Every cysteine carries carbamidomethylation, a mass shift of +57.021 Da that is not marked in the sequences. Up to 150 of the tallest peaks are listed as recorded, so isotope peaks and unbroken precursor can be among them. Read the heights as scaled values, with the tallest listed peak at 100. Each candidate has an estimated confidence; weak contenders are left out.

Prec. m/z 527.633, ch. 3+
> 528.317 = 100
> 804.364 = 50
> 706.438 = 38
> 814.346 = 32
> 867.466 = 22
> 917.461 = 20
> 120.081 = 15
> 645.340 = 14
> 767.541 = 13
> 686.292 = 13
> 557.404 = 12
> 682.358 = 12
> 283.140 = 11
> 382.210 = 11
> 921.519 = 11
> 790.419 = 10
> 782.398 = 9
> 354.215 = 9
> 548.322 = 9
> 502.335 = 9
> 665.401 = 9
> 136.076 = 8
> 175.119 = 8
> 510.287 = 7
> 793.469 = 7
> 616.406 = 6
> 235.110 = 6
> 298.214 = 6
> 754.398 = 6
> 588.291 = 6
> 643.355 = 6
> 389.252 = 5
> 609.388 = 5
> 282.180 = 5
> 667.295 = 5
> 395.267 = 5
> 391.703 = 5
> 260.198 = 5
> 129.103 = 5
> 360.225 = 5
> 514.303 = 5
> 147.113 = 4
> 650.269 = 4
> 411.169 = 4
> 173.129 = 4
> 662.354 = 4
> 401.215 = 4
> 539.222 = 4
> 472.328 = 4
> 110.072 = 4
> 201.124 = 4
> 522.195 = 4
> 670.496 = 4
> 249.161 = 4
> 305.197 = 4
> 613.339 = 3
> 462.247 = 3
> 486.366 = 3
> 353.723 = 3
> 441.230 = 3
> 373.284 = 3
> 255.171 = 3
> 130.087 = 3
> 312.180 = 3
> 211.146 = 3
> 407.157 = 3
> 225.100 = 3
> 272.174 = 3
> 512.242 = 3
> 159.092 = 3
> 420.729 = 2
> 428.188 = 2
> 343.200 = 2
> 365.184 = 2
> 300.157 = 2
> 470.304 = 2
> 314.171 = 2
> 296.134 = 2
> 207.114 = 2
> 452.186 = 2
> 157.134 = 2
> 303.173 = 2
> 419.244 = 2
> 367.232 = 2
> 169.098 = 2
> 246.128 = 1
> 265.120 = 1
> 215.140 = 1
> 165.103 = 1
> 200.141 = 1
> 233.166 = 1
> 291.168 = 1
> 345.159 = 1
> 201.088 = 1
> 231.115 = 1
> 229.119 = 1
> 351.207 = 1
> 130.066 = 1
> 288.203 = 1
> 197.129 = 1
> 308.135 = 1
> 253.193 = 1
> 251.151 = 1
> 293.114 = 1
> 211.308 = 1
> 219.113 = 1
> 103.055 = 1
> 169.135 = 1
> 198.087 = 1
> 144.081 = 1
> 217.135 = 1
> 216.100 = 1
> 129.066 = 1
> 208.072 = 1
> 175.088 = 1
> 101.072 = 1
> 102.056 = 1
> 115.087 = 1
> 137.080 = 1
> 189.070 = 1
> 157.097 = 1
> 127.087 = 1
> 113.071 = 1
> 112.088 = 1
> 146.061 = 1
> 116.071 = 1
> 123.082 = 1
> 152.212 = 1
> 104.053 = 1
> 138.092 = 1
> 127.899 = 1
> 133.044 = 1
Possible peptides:
- FQSHADQPLALLLK, 99%
Mods: none; Share of listed intensity explained: 16%; Backbone bonds with an ion: 7 of 13; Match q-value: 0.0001; Protein: Uncharacterized protein (BN1205_036570, V4ZBB4); Protein positions: 1315-1328; Species: Toxoplasma gondii; Precursor neutral mass: 1579.877 Da
Labelled peaks: b7+ at 814.346; immonium F at 120.081; y7+ at 767.541; b6+ at 686.292; y5+ at 557.404; y2+ at 260.198; y1-H2O+ at 129.103; y1+ at 147.113; immonium H at 110.072; y4+ at 486.366; y3+ at 373.284; y1-NH3+ at 130.087; b3-H2O+ at 345.159; immonium Q at 101.072

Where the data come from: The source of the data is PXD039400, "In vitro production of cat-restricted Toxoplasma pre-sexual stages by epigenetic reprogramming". The study covers Homo sapiens and Toxoplasma gondii RH. Sample details: strain: RH AP2XII-1 mAID / AP2XI-2 mAID; material: infected human foreskin fibroblast cells; genotype: AP2XII-1 and AP2XI-2 conditional double knockdown (auxin-inducible degron); treatment: indole-3-acetic acid (AP2 depletion); time: 48 h; medium: DMEM with 10% fetal bovine serum. The protease here was trypsin. Spectra from Q Exactive HF.